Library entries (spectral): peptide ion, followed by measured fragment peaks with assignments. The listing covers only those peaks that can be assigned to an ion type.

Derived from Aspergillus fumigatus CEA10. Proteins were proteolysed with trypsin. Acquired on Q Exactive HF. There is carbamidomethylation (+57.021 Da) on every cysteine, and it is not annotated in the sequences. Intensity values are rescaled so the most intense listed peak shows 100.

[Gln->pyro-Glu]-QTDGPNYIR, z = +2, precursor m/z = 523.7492
1. 175.119 100 = y1
2. 565.308 56 = y4
3. 288.205 54 = y2
4. 719.380 39 = y6
5. 451.264 38 = y3
6. 185.091 31 = a2
Confidence: 99%

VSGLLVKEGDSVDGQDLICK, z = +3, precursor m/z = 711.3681
1. 307.143 100 = y2
2. 129.102 55 = y1-H2O
3. 159.112 47 = a2
4. 258.145 44 = internal-KE
5. 948.446 39 = y8
6. 226.118 38 = b3-H2O
7. 833.417 32 = y7
8. 420.227 30 = y3
9. 371.229 29 = internal-SGLL
10. 284.196 26 = internal-GLL
11. 187.108 25 = b2
12. 470.296 20 = b5
13. 329.218 19 = a4
14. 616.287 19 = y11-H2O^2+
15. 244.129 18 = b3
16. 648.337 18 = y5
17. 416.140 15 = internal-DGQD
18. 533.312 15 = y4
19. 169.097 13 = b2-H2O
20. 357.211 12 = b4
21. 289.131 12 = y2-H2O
22. 1134.551 12 = y10
23. 145.061 12 = internal-SG
24. 147.112 10 = y1
Confidence: 99%

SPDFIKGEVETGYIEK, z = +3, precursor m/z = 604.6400
1. 129.102 100 = y1-H2O
2. 157.097 74 = a2
3. 136.076 74 = Y immonium
4. 258.144 59 = y2-H2O
5. 185.092 53 = b2
6. 710.368 49 = y6
7. 276.155 48 = y2
8. 360.154 42 = internal-PDF
9. 130.087 39 = y1-NH3
10. 147.113 38 = y1
11. 1124.542 32 = y10
12. 609.326 30 = y5
13. 839.408 27 = y7
14. 447.186 27 = b4
15. 389.239 25 = y3
16. 1252.629 23 = y11
17. 322.139 23 = internal-TGY
18. 282.106 22 = b3-H2O
19. 300.117 20 = b3
Confidence: 99%

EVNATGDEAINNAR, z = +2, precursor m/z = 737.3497
1. 959.450 100 = y9
2. 201.123 78 = a2
3. 325.151 75 = b3-H2O
4. 1060.501 74 = y10
5. 474.245 51 = y4
6. 158.092 40 = y1-NH3
7. 211.108 40 = b2-H2O
8. 787.408 37 = y7
9. 229.117 27 = b2
10. 343.165 27 = b3
11. 587.328 25 = y5
12. 186.086 25 = internal-NA
Confidence: 99%